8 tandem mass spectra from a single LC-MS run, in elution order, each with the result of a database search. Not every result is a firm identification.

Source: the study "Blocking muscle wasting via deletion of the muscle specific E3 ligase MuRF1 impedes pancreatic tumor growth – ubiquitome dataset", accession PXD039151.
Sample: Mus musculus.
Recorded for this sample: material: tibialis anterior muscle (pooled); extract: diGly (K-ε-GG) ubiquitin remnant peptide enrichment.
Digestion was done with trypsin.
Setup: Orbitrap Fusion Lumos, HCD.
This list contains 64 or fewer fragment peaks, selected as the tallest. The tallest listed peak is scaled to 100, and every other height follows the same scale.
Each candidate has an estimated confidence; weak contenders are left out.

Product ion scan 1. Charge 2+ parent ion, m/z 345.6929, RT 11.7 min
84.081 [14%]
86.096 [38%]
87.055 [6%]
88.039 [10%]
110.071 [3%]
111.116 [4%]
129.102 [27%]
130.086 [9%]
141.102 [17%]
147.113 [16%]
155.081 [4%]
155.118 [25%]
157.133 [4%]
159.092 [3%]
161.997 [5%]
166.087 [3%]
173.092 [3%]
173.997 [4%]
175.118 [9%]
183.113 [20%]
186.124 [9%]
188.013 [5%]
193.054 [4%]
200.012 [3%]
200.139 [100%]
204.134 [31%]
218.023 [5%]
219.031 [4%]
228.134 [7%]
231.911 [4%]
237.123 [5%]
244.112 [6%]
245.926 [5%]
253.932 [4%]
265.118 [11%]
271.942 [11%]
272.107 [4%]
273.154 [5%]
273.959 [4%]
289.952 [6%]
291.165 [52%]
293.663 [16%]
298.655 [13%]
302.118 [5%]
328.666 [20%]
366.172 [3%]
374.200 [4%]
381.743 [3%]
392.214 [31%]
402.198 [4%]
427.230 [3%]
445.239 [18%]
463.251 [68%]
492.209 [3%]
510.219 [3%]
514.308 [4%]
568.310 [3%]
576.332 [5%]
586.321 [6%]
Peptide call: NIATSGK
Match confidence: 0.99
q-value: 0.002 | Measured neutral mass: 689.371 Da
Interpreted peaks:
- Imm-K-NH3, 84.081
- Imm-L/I, 86.096
- a1, 87.055
- y1-H2O, 129.102
- y1-NH3, 130.086
- y1, 147.113
- AT-H2O internal, 155.081
- AT internal, 173.092
- y2-H2O, 186.124
- a2, 200.139
- y2, 204.134
- b2, 228.134
- y3-H2O, 273.154
- y3, 291.165
- y4-H2O, 374.200
- y4, 392.214
- y5-H2O, 445.239
- y5, 463.251
- y6, 576.332

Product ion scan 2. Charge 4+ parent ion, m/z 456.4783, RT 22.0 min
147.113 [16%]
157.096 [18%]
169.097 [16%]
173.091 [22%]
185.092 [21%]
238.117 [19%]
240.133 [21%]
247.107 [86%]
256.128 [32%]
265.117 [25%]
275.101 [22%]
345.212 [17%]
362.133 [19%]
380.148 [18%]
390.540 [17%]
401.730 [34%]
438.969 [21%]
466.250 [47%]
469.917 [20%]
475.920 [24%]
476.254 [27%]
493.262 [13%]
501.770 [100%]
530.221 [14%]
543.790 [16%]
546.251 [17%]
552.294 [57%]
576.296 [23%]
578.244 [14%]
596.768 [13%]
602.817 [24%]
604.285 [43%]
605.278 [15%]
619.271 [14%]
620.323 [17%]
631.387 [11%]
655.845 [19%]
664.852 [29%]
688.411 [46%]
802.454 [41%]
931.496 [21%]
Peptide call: EYSPAATTAENGGGK(+114.04)KK
Match confidence: 0.60
Could also be: EYSPAATTAENGGGKK(+114.04)K [0.40]
These differ only in where the modification sits.
Species: Mus musculus | Measured neutral mass: 1821.884 Da
Interpreted peaks under the best match:
- y1, 147.113
- SP-CO internal, 157.096
- PA internal, 169.097
- AT internal, 173.091
- SP internal, 185.092
- SPA-H2O internal, 238.117
- PAA internal, 240.133
- SPA internal, 256.128
- a2, 265.117
- b2-H2O, 275.101
- b3-H2O, 362.133
- b3, 380.148
- y7 2+, 401.730
- y8 2+, 466.250
- y9 2+, 501.770
- b5-H2O, 530.221
- y10 2+, 552.294
- y11 2+, 602.817
- b6, 619.271
- y5, 631.387
- y13-H2O 2+, 664.852
- y6, 688.411
- y7, 802.454
- y8, 931.496

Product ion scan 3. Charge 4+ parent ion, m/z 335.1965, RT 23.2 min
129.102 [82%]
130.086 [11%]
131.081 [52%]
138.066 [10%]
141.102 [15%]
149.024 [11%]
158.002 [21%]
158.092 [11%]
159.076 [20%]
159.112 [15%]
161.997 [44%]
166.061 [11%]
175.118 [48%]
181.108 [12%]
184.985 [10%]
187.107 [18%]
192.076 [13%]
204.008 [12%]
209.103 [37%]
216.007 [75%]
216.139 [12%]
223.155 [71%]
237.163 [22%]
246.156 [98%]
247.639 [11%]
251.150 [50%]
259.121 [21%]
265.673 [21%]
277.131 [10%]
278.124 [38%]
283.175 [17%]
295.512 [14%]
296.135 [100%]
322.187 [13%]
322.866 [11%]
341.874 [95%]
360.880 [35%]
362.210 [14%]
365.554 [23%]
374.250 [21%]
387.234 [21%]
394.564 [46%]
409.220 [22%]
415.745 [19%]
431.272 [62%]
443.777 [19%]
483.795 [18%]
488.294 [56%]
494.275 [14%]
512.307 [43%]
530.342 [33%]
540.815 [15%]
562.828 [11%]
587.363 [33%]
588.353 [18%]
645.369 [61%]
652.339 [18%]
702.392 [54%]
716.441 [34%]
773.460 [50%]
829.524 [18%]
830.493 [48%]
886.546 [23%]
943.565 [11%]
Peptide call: VSAHIKDVK(+114.04)AR
Match confidence: 0.95
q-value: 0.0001 | Species: Mus musculus | Measured neutral mass: 1336.757 Da
Interpreted peaks:
- y1-NH3, 158.092
- a2, 159.112
- y1, 175.118
- b2, 187.107
- y2, 246.156
- SAH-H2O internal, 278.124
- SAH internal, 296.135
- AHI internal, 322.187
- y8 3+, 360.880
- SAHI internal, 409.220
- y6 2+, 415.745
- y3, 488.294
- HIKD internal, 494.275
- y8 2+, 540.815
- y4, 587.363
- y5, 702.392
- y6, 830.493
- y7, 943.565

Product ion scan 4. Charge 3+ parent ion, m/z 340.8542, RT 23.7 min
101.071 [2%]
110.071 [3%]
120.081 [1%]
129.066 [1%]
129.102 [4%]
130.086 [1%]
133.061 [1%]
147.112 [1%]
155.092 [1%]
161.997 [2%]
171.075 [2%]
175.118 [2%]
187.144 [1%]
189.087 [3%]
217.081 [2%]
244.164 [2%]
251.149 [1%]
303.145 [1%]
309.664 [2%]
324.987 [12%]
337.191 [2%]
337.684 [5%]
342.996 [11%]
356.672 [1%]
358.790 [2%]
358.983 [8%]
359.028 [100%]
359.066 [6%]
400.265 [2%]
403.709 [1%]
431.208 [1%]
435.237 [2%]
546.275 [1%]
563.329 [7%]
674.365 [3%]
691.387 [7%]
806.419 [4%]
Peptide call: ITDQYRPK
Match confidence: 0.99
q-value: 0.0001 | Species: Mus musculus | Measured neutral mass: 1019.541 Da
Interpreted peaks:
- Imm-Q, 101.071
- y1-H2O, 129.102
- y1-NH3, 130.086
- y1, 147.112
- a2, 187.144
- y2, 244.164
- y5-NH3 2+, 337.684
- y3, 400.265
- y6 2+, 403.709
- y4, 563.329
- y5-NH3, 674.365
- y5, 691.387
- y6, 806.419

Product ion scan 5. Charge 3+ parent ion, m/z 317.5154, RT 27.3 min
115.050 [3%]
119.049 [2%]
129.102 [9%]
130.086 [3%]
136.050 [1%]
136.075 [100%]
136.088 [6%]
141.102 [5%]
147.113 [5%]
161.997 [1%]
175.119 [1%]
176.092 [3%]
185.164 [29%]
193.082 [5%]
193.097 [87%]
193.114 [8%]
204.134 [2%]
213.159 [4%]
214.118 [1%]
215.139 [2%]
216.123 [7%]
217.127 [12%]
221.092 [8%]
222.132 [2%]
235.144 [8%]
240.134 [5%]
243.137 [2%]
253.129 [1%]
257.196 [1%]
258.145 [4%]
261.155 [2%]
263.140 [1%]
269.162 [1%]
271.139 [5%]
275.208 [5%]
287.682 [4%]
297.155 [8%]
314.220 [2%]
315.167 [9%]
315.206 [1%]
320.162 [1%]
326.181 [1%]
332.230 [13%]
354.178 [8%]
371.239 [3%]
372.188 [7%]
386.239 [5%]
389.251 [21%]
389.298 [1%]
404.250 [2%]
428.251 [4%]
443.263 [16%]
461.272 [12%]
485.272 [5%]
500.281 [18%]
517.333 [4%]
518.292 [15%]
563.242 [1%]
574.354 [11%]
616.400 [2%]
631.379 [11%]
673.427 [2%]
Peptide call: GYVIEK(+114.04)K
Match confidence: 0.98
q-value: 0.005 | Species: Mus musculus | Measured neutral mass: 949.524 Da
Interpreted peaks:
- y1-H2O, 129.102
- y1-NH3, 130.086
- Imm-Y, 136.075
- y1, 147.113
- VI-CO internal, 185.164
- a2, 193.097
- VI internal, 213.159
- b2, 221.092
- YV-CO internal, 235.144
- YV internal, 263.140
- b3, 320.162
- EK(+114.04)-H2O internal, 354.178
- y2-H2O, 371.239
- EK(+114.04) internal, 372.188
- y2, 389.251
- IEK(+114.04) internal, 485.272
- y3-H2O, 500.281
- y3, 518.292
- y4, 631.379

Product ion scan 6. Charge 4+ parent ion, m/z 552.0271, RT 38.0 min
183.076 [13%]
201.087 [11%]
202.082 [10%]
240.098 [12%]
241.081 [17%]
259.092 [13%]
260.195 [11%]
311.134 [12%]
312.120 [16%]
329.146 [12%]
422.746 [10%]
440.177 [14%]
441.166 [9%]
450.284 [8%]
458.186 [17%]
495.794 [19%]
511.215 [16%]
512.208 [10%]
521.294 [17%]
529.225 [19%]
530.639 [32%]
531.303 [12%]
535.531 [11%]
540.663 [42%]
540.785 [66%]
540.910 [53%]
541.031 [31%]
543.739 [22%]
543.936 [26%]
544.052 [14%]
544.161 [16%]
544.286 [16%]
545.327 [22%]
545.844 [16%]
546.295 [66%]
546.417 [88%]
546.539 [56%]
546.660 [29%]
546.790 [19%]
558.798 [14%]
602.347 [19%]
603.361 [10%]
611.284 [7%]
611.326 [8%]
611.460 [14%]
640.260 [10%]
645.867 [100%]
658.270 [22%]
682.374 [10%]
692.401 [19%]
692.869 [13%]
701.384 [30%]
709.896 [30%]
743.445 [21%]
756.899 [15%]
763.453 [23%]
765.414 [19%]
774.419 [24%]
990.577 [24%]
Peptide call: QAEEAEEQSNVNLAK(+114.04)FRK
Match confidence: 0.98
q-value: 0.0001 | Measured neutral mass: 2204.079 Da
Interpreted peaks:
- b2-NH3, 183.076
- b3-H2O, 311.134
- b3-NH3, 312.120
- b3, 329.146
- b4-H2O, 440.177
- b4-NH3, 441.166
- y3, 450.284
- b4, 458.186
- y7 2+, 495.794
- b5-H2O, 511.215
- b5-NH3, 512.208
- b5, 529.225
- y8 2+, 545.327
- y9 2+, 602.347
- b6-H2O, 640.260
- y10 2+, 645.867
- b6, 658.270
- y11-NH3 2+, 701.384
- y11 2+, 709.896
- y5, 763.453
- y12-H2O 2+, 765.414
- y12 2+, 774.419
- y7, 990.577

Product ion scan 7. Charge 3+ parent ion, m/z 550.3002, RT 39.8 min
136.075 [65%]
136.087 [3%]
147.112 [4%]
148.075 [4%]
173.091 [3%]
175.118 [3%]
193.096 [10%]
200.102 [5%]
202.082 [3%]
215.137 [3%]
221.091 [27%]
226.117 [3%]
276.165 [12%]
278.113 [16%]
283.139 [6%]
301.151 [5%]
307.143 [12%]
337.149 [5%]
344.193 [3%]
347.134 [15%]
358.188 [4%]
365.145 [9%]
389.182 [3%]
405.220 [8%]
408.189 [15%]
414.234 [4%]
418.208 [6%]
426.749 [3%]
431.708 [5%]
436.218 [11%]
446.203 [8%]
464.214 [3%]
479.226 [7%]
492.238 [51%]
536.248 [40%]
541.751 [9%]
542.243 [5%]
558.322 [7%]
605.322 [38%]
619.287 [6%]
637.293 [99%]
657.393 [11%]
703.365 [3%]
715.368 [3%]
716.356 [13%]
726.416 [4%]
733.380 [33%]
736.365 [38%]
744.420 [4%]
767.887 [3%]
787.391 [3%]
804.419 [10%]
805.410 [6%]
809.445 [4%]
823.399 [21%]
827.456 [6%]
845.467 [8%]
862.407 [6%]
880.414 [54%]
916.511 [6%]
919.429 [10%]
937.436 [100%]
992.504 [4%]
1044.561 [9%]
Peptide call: TK(+114.04)TIVSTAQISETR
Match confidence: 0.99
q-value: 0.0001 | Species: Mus musculus | Measured neutral mass: 1647.879 Da
Interpreted peaks:
- y1, 175.118
- y2, 276.165
- TAQ-H2O internal, 283.139
- TAQ internal, 301.151
- b2, 344.193
- y6-H2O 2+, 358.188
- b7-H2O 2+, 414.234
- y4, 492.238
- b4, 558.322
- y5, 605.322
- b5, 657.393
- y6-H2O, 715.368
- y6-NH3, 716.356
- b6-H2O, 726.416
- y6, 733.380
- b6, 744.420
- y7-NH3, 787.391
- y7, 804.419
- b7-H2O, 827.456
- b7, 845.467
- b8, 916.511
- y9, 992.504
- b9, 1044.561

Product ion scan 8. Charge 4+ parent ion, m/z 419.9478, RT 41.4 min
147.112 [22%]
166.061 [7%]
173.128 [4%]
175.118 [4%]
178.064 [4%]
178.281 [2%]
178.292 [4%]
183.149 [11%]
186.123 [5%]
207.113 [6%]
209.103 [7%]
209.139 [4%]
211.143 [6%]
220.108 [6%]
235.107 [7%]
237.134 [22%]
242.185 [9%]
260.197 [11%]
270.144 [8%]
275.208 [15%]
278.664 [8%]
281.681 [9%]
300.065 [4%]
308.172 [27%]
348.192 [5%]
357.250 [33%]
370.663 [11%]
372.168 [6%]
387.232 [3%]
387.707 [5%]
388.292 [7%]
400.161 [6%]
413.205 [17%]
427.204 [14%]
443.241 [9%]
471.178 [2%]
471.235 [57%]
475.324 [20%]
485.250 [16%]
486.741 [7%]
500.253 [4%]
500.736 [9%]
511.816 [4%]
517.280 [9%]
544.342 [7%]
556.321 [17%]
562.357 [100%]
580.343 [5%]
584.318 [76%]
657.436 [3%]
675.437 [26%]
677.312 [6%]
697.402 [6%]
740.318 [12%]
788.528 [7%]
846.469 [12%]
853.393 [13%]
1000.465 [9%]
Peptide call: AK(+114.04)C(+57.02)HEIFC(+57.02)C(+57.02)PLK
Match confidence: 0.99
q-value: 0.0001 | Species: Mus musculus | Measured neutral mass: 1675.762 Da
Interpreted peaks:
- y1, 147.112
- y2-H2O, 242.185
- y2, 260.197
- y3, 357.250
- b5 2+, 370.663
- b6 2+, 427.204
- y4-NH3, 500.253
- b7 2+, 500.736
- y4, 517.280
- y5, 677.312
- b5, 740.318
- b6, 853.393
- b7, 1000.465
Probably co-isolated: VHAYIISSLKK (3+, m/z 420.26): b2 237.134, y2 275.208, b3 308.172, y3 388.292, b4 471.235, y4 475.324, y5 562.357, b5 584.318, y6 675.437, b6 697.402, y7 788.528